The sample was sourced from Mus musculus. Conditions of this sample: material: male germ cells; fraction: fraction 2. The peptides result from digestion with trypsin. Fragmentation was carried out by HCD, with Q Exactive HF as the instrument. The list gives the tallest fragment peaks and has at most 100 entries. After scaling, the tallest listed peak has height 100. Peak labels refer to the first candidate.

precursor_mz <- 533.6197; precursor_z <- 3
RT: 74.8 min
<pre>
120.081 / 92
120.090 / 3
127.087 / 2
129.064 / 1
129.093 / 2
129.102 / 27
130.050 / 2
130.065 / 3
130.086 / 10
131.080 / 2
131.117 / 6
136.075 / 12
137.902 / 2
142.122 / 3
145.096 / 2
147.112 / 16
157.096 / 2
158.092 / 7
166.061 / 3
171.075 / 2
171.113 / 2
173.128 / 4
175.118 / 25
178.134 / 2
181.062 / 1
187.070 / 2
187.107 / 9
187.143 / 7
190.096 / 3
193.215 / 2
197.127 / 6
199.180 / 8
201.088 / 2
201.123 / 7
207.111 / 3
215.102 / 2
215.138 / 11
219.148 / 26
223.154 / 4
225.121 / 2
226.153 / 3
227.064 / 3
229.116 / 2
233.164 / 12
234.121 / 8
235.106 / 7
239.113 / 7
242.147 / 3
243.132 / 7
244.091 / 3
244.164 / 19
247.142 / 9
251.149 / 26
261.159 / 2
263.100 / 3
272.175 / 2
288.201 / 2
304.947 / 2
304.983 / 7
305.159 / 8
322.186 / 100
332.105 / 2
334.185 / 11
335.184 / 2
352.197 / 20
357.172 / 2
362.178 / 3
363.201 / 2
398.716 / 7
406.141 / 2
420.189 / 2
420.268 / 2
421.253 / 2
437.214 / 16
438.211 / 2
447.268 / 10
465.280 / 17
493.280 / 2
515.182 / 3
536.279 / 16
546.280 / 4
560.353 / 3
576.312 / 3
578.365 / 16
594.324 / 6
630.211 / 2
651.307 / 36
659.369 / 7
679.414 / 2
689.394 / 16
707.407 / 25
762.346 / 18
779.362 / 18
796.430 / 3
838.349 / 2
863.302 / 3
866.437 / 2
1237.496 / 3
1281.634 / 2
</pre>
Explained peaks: 175.12 (y1 +R), 322.19 (y2 +F), 437.21 (y3 +D), 536.28 (y4 +V), 651.31 (y5 +D), 779.36 (y6 +Q), 251.15 (b2 +LH), 352.20 (b3 +T), 465.28 (b4 +L), 578.37 (b5 +L), 707.41 (b6 +E), 158.09 (y1-NH3), 305.16 (y2-NH3), 420.19 (y3-NH3), 762.35 (y6-NH3), 438.21 (y7-NH3^2), 334.19 (b3-H2O), 447.27 (b4-H2O), 560.35 (b5-H2O), 689.39 (b6-H2O), 223.15 (a2), 679.41 (a6), 187.11 (internal DV-CO), 187.14 (internal TL-CO), 197.13 (internal TL-H2O), 215.10 (internal DV), 215.14 (internal TL), 225.12 (internal LE-H2O), 235.11 (internal DF-CO), 239.11 (internal HT), 242.15 (internal LQ), 243.13 (internal LE), 244.09 (internal QD), 263.10 (internal DF), 357.17 (internal LQD), 120.08 (imm F)
Candidate sequences:
#1 LHTLLELQDVDFR | 0.99
Calculated monoisotopic mass: 1597.8464 Da; Intensity explained: 65%; From protein: Centrosomal protein of 72 kDa (Cep72, Q9D3R3); Position in protein: 96-108; Observed mass: 1597.837 Da; Residues whose order the peaks leave open: L1-H2